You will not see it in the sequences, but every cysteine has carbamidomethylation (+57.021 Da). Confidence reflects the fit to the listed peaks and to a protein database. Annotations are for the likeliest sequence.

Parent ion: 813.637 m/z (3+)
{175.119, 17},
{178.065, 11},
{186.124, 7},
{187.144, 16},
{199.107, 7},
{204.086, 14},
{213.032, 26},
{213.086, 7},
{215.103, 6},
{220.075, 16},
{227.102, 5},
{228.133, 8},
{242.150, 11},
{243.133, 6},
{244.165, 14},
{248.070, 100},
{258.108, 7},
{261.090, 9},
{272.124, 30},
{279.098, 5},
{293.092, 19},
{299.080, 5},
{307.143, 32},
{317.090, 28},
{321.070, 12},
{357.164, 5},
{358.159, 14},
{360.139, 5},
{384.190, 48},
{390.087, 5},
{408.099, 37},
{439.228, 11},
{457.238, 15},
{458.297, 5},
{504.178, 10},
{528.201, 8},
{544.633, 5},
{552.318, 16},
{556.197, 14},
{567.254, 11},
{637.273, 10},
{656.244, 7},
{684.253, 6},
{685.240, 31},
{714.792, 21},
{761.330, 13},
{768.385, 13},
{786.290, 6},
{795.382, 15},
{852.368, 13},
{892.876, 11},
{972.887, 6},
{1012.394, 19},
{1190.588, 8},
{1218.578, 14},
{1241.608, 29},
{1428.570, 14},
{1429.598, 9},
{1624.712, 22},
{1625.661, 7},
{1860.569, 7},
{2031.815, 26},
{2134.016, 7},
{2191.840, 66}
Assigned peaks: 220.075 a2; 248.070 b2; 307.143 y2; 390.087 b3-H2O; 408.099 b3; 637.273 y5; 714.792 y12²⁺; 852.368 y7; 892.876 y15²⁺; 972.887 y16²⁺; 1012.394 y8; 1428.570 y12; 1624.712 y14; 2031.815 y17; 2191.840 y18
Proposed peptides:
1. SCCSCCPVGCAKCSQGCICK (prob. 99%)
Modified residues: only the fixed ones
Elemental formula: C89H151N31O33S8
Monoisotopic mass: 2437.8856 Da
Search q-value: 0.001
Observed mass: 2437.889 Da

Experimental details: The biological material was derived from Mus musculus. Sample conditions: strain: NOD; material: pancreatic islets. Proteolysis: trypsin. MS instrument: timsTOF. Where isotope peaks gave a fragment's charge, it was converted to its singly charged m/z.